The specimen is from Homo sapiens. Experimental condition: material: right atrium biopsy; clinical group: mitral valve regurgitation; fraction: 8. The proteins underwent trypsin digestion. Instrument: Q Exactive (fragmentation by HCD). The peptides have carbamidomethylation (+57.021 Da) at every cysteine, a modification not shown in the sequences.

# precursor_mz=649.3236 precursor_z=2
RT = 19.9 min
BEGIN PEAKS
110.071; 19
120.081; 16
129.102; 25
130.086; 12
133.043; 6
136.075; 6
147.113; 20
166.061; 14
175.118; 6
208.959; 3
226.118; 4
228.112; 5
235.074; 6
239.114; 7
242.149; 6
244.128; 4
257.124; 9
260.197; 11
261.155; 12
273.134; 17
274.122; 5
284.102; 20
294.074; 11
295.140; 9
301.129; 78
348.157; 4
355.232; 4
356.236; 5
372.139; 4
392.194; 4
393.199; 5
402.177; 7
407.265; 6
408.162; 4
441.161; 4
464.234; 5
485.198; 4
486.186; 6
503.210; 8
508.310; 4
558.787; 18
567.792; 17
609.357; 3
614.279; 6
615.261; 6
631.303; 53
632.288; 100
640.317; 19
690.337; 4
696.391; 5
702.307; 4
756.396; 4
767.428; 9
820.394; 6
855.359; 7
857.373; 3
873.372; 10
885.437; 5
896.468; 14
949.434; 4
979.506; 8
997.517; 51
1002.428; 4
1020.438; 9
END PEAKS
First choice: YHTEASTTFIK 0.99
Modifications: none | Molecular formula: C59H88N14O19 | Monoisotopic mass: 1296.6350 Da | Precursor error: -1.8 ppm | Cleavages seen: 10 of 10 | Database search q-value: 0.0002 | Precursor neutral mass: 1296.633 Da | Order taken from the database: none
What each peak is:
m/z 110.071: Imm-H
m/z 120.081: Imm-F
m/z 129.102: y1-H2O
m/z 130.086: y1-NH3
m/z 136.075: Imm-Y
m/z 147.113: y1
m/z 239.114: int. HT
m/z 260.197: y2
m/z 273.134: a2
m/z 301.129: b2
m/z 402.177: b3
m/z 407.265: y3
m/z 508.310: y4
m/z 558.787: y10-H2O++
m/z 567.792: y10++
m/z 609.357: y5
m/z 640.317: precursor-H2O++
m/z 696.391: y6
m/z 767.428: y7
m/z 873.372: b8-H2O
m/z 896.468: y8
m/z 979.506: y9-H2O
m/z 997.517: y9
m/z 1020.438: b9-H2O